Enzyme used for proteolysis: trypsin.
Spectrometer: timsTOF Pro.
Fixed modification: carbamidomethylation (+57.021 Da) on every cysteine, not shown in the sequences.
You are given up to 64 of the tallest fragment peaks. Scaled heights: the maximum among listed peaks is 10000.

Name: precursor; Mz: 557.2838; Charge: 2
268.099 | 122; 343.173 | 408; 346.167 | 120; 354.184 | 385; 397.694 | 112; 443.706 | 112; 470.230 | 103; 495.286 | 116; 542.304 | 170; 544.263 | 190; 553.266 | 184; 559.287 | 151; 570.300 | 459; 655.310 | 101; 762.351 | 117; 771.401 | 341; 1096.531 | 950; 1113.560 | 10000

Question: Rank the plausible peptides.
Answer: RADGGIHMTR (confidence 99%)

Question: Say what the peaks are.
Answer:
b3	343.173
b7^2+	354.184
y8^2+	443.706
b9^2+	470.230
a6	542.304
y4	544.263
b6-NH3	553.266
b6	570.300
y7	771.401
precursor	1113.560

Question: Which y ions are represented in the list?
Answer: y4, y7 and y8.

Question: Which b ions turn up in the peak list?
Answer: b3, b6, b7 and b9.